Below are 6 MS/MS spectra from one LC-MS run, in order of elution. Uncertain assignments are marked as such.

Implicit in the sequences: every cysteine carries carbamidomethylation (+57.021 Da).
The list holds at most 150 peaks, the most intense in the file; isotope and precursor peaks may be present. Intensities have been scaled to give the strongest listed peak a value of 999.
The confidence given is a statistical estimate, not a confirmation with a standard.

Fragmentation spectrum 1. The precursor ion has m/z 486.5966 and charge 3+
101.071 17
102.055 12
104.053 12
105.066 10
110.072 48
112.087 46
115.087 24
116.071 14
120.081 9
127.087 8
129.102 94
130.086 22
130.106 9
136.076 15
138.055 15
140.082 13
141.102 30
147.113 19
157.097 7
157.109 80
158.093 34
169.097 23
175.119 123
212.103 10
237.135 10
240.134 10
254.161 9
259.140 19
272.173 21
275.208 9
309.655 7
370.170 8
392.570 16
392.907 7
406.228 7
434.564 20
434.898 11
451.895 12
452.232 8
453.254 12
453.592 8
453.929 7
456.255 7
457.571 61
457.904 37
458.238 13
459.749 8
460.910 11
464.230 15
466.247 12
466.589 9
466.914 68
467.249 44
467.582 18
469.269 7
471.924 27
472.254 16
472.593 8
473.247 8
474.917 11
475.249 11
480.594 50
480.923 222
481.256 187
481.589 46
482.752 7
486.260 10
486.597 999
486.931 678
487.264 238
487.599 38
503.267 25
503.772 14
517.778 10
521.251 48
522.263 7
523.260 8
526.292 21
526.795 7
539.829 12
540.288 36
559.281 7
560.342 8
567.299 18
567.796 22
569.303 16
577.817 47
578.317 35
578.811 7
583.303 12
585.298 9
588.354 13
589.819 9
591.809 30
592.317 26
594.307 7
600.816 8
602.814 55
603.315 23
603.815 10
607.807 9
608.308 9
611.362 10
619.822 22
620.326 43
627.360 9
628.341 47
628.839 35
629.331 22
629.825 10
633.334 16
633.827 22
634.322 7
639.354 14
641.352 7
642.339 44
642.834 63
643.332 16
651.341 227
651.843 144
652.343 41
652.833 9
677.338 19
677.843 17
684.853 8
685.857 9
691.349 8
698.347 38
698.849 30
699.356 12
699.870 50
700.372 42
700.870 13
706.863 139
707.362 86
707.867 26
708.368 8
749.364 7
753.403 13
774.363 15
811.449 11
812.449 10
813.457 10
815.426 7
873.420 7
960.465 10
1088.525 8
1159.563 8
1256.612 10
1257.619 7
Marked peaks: -
Proposed sequence: no confident match

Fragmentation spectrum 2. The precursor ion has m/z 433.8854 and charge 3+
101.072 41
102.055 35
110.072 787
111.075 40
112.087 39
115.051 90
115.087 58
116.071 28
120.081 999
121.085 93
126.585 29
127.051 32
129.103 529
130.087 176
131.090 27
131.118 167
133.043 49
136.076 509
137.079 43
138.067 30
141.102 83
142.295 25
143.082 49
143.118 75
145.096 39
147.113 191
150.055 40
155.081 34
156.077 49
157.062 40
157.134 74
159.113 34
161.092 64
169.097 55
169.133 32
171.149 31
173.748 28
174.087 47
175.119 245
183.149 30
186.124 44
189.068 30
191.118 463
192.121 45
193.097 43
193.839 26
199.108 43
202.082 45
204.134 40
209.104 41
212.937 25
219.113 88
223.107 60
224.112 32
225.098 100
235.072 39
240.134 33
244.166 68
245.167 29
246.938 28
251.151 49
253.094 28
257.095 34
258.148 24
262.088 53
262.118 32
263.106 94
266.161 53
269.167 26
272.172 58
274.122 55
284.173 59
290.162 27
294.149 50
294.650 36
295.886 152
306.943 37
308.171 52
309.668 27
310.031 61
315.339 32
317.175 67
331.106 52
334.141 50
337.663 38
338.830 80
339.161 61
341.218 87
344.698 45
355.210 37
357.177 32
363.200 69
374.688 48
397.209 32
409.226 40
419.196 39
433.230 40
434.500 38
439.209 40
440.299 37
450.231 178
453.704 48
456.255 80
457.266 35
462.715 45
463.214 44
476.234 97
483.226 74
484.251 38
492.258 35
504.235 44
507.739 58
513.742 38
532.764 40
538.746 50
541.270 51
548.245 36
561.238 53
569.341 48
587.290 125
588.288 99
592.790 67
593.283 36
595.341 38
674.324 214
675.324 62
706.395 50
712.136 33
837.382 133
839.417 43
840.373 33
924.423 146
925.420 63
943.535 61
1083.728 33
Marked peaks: 147.113: y1 +K | 284.173: y2 +H | 355.210: y3 +A | 456.255: y4 +T | 569.341: y5 +L | 706.395: y6 +H | 484.251: y9²⁺ +SSS | 541.270: y10²⁺ +N | 219.113: b2 +AF | 129.103: y1-H2O | 130.087: y1-NH3 | 266.161: y2-H2O | 344.698: y6-H2O²⁺ | 532.764: y10-NH3²⁺ | 191.118: a2 | 110.072: Imm-H | 120.081: Imm-F | 111.075: Imm-H M+1 | 121.085: Imm-F M+1 | 131.090: y1-NH3 M+1 | 192.121: a2 M+1
Proposed sequence: AFNSSSHLTAHK
Confidence: 95%
Runners-up: -
Calculated monoisotopic mass: 1298.6367 Da; Precursor error: -1.8 ppm; Share of listed intensity explained: 37%; Cleavages seen: 8 of 11; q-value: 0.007

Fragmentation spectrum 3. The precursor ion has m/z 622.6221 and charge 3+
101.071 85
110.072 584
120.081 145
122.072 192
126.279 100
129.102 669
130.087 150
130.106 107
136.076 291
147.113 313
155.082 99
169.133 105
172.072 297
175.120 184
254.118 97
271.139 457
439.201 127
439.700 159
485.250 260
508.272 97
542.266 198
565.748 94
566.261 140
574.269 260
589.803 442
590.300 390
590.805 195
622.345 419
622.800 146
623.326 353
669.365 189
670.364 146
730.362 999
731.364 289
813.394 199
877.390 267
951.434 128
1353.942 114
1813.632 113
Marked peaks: -
Proposed sequence: unassigned

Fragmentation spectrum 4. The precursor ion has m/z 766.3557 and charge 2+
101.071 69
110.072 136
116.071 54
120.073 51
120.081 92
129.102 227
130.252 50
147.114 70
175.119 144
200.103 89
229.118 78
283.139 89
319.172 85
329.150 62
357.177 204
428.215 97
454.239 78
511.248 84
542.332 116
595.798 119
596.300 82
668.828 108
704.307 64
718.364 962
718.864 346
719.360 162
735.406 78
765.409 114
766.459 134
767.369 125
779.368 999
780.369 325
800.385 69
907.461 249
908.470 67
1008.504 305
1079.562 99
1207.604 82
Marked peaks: -
Proposed sequence: unassigned

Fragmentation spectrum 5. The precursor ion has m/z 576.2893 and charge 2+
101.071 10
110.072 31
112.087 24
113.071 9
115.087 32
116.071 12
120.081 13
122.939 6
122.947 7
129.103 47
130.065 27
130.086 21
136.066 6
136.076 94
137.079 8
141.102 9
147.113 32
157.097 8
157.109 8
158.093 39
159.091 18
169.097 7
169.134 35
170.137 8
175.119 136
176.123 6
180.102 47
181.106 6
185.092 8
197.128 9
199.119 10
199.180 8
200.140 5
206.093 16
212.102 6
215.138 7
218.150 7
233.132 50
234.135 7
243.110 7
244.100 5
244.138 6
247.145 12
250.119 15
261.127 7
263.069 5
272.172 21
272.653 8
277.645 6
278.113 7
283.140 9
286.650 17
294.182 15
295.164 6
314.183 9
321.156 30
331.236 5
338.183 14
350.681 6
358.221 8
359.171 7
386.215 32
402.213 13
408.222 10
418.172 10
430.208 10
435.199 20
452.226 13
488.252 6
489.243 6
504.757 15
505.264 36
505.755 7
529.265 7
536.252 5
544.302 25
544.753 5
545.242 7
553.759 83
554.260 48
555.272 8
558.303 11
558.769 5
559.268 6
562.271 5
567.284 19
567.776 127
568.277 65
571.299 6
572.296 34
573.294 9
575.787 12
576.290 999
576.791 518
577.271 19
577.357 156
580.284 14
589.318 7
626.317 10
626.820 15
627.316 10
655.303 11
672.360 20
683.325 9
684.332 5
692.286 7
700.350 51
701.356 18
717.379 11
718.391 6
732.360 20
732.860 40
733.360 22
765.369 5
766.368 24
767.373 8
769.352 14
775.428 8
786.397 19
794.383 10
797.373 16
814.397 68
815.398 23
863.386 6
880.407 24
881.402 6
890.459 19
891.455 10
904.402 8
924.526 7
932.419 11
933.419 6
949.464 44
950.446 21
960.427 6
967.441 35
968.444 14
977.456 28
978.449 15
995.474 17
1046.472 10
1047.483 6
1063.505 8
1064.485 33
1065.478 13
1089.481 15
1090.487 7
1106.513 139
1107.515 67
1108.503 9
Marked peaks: -
Proposed sequence: unknown

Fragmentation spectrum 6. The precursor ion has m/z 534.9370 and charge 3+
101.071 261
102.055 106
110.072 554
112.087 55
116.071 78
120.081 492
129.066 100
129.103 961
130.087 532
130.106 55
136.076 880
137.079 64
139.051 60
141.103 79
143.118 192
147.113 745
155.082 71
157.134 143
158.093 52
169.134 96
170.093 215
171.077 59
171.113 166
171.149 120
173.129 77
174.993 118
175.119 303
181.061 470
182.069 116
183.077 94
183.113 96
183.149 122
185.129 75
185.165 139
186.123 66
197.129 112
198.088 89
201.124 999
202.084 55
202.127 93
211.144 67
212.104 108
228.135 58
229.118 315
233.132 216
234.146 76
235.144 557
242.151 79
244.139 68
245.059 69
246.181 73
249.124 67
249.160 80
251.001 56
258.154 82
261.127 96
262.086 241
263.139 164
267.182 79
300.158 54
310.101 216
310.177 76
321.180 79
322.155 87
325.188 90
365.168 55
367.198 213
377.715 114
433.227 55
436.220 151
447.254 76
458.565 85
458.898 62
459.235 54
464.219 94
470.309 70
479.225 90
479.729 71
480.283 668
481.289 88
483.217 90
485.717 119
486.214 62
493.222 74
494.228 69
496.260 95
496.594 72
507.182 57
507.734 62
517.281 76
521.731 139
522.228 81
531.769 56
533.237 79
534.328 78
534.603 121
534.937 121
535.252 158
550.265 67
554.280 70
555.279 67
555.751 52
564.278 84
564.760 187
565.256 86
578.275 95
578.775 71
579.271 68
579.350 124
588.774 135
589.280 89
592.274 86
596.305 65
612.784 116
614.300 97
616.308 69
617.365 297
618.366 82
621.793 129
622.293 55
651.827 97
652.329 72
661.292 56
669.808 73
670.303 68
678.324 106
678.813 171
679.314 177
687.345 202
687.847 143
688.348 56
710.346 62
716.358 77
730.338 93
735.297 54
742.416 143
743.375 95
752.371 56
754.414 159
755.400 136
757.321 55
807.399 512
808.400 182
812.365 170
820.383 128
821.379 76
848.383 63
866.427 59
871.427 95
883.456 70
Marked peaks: -
Proposed sequence: none found

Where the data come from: The sample originates from Homo sapiens. Experimental condition: strain: VCaP; material: prostate cancer cell line. Proteolysis: trypsin. Precursors were fragmented using HCD; instrument: Q Exactive Plus.